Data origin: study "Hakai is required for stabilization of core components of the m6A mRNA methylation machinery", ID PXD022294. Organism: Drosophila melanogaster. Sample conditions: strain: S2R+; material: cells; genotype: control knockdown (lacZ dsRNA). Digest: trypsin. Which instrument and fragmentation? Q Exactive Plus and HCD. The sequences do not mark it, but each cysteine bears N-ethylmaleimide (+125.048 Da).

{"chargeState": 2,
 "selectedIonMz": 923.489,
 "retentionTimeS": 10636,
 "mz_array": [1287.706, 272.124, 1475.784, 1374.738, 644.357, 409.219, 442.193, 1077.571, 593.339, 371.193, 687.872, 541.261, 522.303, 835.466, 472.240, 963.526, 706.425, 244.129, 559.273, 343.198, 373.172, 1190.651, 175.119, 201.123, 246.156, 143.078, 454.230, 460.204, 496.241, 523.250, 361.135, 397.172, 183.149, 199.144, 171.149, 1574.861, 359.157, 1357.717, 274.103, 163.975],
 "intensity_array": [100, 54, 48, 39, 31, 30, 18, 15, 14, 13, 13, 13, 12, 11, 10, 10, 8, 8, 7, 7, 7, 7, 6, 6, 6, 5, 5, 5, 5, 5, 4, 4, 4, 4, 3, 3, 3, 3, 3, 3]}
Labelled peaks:
y1 +R 175.119
y2 +A 246.156
y3 +Y 409.219
y4 +I 522.303
y5 +A 593.339
y6 +L 706.425
y7 +E 835.466
y8 +Q 963.526
y9 +N 1077.571
y10 +L 1190.651
y11 +P 1287.706
y11 2+ 644.357
y12 +S 1374.738
y12 2+ 687.872
y13 +T 1475.784
y14 +V 1574.861
b3 +GDV 272.124
b4 +V 371.193
b5 +T 472.240
b6 +S 559.273
y12-NH3 1357.717
b5-H2O 454.230
b6-H2O 541.261
a3 244.129
a4 343.198
internal VV-CO 171.149
internal VV 199.144
internal VT 201.123
Proposed sequence: GDVVTSPLNQELAIYAR
ID confidence: 0.99
Formula: C81H132N22O27; Calculated monoisotopic mass: 1844.9632 Da; Share of listed intensity explained: 88%; Cleavages seen: 14 of 16; Order not fixed by the main ion series: G1-V3